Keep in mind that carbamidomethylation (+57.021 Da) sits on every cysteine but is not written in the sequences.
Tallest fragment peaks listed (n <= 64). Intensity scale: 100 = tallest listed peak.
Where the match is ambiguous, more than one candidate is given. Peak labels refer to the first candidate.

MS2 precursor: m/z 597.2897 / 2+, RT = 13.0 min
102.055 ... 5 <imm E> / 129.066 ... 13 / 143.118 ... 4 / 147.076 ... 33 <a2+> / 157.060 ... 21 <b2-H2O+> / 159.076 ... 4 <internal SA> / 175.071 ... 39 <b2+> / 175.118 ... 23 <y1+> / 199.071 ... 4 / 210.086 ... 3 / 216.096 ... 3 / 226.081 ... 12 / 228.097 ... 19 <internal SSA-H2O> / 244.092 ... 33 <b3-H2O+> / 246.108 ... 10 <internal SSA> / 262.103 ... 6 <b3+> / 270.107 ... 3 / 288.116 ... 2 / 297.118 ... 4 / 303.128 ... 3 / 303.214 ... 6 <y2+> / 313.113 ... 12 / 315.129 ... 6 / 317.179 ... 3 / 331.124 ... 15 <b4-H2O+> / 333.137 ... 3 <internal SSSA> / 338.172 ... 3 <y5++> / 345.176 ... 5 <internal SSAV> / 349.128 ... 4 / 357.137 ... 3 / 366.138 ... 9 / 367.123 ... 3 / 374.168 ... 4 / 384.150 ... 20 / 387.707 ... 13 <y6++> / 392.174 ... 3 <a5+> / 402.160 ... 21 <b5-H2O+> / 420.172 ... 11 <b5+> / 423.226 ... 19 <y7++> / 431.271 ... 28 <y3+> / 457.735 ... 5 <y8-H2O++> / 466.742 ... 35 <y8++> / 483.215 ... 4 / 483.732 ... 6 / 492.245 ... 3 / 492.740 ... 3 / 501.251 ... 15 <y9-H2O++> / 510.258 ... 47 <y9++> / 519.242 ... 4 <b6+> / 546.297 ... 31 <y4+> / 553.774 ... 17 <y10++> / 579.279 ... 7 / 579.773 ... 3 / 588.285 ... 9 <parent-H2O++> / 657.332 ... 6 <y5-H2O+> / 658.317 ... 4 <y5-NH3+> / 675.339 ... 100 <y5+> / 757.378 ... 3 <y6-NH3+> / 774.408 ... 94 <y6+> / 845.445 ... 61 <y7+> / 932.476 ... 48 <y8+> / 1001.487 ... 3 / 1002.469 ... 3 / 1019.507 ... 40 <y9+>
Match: SSSSAVEDQKR
Confidence: almost certain
Error: -3.0 ppm; Share of listed intensity explained: 85%; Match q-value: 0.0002; Protein: Protein bassoon (Bsn, O88737); Protein positions: 765-775; Order not fixed by the main ion series: none

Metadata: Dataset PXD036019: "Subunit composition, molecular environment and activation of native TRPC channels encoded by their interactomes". Species in the dataset: Mus musculus and Rattus norvegicus. Sample conditions: material: brain plasma membrane-enriched fraction; genotype: TRPC1 knockout; treatment: affinity purification with anti-TRPC1 antibodies (1A+1B); extract: solubilised in ComplexioLyte CL-91. Protease used: trypsin.